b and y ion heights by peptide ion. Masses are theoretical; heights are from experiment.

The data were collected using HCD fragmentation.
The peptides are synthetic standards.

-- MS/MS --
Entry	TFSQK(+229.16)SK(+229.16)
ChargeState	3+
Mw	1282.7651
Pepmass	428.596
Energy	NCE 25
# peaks
• Mz 518.332 Int 999 "y5²⁺"
• Mz 410.786 Int 160 "y3²⁺"
• Mz 463.308 Int 130 "y2"
• Mz 474.816 Int 130 "y4²⁺"
• Mz 249.123 Int 100 "b2"
• Mz 376.276 Int 40 "y1"
• Mz 591.866 Int 30 "y6²⁺"
• Mz 336.155 Int 10 "b3"
• Mz 411.240 Int 10 "b5²⁺"

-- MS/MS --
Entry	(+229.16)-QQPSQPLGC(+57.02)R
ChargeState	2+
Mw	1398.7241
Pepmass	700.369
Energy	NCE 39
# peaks
• Mz 358.229 Int 999 "b1"
• Mz 486.287 Int 959 "b2"
• Mz 914.451 Int 789 "y8"
• Mz 798.431 Int 470 "b5"
• Mz 175.119 Int 430 "y1"
• Mz 602.308 Int 370 "y5"
• Mz 1042.510 Int 220 "y9"
• Mz 670.372 Int 150 "b4"
• Mz 392.171 Int 140 "y3"
• Mz 817.398 Int 80 "y7"
• Mz 1008.568 Int 80 "b7"
• Mz 335.150 Int 40 "y2"
• Mz 505.255 Int 40 "y4"
• Mz 730.366 Int 40 "y6"
• Mz 1065.589 Int 30 "b8"
• Mz 583.340 Int 20 "b3"
• Mz 895.484 Int 20 "b6"

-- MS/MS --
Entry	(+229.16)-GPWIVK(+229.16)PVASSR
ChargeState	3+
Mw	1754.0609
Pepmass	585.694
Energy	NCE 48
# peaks
• Mz 175.119 Int 999 "y1"
• Mz 616.341 Int 989 "y6"
• Mz 570.324 Int 949 "b3"
• Mz 287.192 Int 939 "b1"
• Mz 683.408 Int 799 "b4"
• Mz 782.476 Int 330 "b5"
• Mz 420.220 Int 250 "y4"
• Mz 1072.668 Int 200 "y8"
• Mz 384.244 Int 160 "b2"
• Mz 349.183 Int 140 "y3"
• Mz 973.599 Int 140 "y7"
• Mz 262.151 Int 130 "y2"
• Mz 487.303 Int 100 "y7²⁺"
• Mz 1185.752 Int 100 "y9"
• Mz 536.837 Int 90 "y8²⁺"
• Mz 668.431 Int 80 "b8²⁺"
• Mz 519.289 Int 70 "y5"
• Mz 593.379 Int 60 "y9²⁺"
• Mz 686.419 Int 60 "y10²⁺"
• Mz 734.945 Int 40 "y11²⁺"
• Mz 618.897 Int 30 "b7²⁺"
• Mz 703.950 Int 30 "b9²⁺"